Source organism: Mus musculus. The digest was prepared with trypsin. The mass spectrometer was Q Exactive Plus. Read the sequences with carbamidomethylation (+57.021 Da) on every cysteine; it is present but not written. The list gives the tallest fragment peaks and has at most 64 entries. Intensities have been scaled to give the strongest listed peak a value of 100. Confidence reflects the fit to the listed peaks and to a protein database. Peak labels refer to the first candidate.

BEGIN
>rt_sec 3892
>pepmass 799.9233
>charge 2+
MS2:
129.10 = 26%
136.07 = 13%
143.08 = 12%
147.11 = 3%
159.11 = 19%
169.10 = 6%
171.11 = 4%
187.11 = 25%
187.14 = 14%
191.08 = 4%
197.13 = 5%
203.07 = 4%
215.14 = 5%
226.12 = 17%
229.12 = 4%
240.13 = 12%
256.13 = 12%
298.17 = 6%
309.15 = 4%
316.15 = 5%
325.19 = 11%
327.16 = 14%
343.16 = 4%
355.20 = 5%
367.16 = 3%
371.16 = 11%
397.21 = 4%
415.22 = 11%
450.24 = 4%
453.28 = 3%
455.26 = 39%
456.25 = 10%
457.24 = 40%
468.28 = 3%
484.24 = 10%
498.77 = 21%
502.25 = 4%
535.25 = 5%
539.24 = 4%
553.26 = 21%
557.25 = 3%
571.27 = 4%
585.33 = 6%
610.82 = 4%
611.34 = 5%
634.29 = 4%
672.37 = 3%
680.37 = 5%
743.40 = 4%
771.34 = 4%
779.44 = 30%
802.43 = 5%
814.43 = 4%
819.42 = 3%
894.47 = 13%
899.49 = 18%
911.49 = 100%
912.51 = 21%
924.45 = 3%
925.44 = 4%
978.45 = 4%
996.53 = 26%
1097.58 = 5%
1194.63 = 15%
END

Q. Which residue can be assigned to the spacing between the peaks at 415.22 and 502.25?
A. The spacing of 87.03 matches serine (S), whose residue mass is 87.03.

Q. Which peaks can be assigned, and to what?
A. y9 at 911.49, y4 at 457.24, PAASK internal at 455.26, b2 at 187.11, a2 at 159.11, PAAS internal at 327.16, y9-17 at 894.47, PAA internal at 240.13, b4 at 415.22, PQV internal at 325.19, b5-18 at 484.24, y9^2+ at 456.25, b2-18 at 169.10, y5 at 585.33, SVPA internal at 355.20, y11 at 1097.58, IDS internal at 316.15, b5 at 502.25, y8 at 814.43, y3-17 at 343.16, b4-18 at 397.21, y7 at 743.40, b6-18 at 571.27, y6 at 672.37, KPQV internal at 453.28

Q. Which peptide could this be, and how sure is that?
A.
1. SVIDSSVPAASKPQVN, firm, 99%

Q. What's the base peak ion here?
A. m/z 911.49 is y9: the last 9 residues (PAASKPQVN), charge 1+.

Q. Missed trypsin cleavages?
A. None.

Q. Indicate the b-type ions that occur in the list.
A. b2, b4 and b5.

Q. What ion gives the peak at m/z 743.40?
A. That's y7 at m/z 743.40, in other words the last 7 residues (ASKPQVN), charge 1+.